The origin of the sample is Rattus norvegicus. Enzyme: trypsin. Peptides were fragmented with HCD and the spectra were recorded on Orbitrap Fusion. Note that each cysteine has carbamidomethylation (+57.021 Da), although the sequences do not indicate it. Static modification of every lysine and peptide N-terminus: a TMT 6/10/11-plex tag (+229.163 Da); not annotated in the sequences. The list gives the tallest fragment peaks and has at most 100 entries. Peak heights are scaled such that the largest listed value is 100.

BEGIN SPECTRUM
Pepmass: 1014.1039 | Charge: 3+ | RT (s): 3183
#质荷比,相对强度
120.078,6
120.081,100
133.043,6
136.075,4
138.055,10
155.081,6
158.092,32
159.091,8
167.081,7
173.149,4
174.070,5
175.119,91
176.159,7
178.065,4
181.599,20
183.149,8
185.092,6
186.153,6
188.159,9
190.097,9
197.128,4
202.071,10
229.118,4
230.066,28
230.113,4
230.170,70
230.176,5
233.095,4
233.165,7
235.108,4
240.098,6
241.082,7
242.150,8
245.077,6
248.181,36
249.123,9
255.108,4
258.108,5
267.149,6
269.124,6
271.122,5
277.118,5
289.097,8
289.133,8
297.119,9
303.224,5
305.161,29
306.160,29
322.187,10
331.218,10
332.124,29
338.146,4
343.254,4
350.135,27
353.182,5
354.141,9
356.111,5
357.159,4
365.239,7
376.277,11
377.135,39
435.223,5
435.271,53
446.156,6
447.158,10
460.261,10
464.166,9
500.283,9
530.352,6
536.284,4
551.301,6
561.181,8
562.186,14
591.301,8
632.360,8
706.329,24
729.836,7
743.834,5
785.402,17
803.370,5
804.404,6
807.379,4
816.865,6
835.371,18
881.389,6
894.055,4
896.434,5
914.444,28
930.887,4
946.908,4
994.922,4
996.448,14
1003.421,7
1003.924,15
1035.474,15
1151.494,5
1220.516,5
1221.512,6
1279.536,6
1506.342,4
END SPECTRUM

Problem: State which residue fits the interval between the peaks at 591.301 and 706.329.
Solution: The observed gap, 115.028, agrees with the residue mass of aspartate (D), 115.027.

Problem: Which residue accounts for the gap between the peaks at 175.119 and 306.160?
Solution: Spacing 131.041 -> methionine (M), residue mass 131.040.

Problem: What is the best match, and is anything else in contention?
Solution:
* TEMDEMRDTFFEEDACQLQEMR: 99%

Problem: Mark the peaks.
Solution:
Imm-F	120.08
Imm-C(cam)	133.04
y1-NH3	158.09
y1	175.12
cleaved tag	230.17
y2-NH3	289.13
a1	303.22
y2	306.16
b1	331.22
b2	460.26
b3	591.30
b4	706.33
y6	804.40
a5	807.38
b11++	816.87
b5	835.37
b12++	881.39
b14++	1003.42
b14++ iso1	1003.92
y8	1035.47
b8-NH3	1220.52
b8-NH3 iso1	1221.51
y10	1279.54